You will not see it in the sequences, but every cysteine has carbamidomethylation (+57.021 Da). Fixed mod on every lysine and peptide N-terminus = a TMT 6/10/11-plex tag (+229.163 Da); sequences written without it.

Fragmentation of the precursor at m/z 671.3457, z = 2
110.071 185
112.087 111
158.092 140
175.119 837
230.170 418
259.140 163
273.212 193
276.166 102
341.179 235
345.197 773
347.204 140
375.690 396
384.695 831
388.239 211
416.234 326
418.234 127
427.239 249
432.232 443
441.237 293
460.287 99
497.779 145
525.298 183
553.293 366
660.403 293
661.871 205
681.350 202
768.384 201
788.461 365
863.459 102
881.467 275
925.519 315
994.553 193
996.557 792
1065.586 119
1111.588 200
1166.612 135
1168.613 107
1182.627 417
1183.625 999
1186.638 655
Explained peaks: 175.119 y1 +R | 158.092 y1-NH3 | 112.087 R-NH3 immonium | 230.170 whole tag
Best candidate: SYEAGTEISR (confidence 60%) or none of these (confidence 40%)
Another precursor seems to contribute: DAHQSLLATR/2 at m/z 670.88, with 276.166 y2 | 347.204 y3 | 416.234 b2 | 460.287 y4 | 553.293 b3 | 660.403 y6 | 681.350 b4 | 768.384 b5 | 788.461 y7 | 881.467 b6 | 925.519 y8 | 994.553 b7 | 996.557 y9 | 1065.586 b8

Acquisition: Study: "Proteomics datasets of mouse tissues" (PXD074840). The material is from Mus musculus. Tissue-resolved proteome and N-glycoproteome atlas of adult male and female C57BL/6N mice across many tissues. Each tissue was analysed as a TMT 11-plex set of five males and five females plus a pooled reference. Sample details: strain: C57BL/6N; sex: male and female mixed in TMT set. The digestion used trypsin. Mass spectrometer Orbitrap Exploris 240, fragmentation HCD.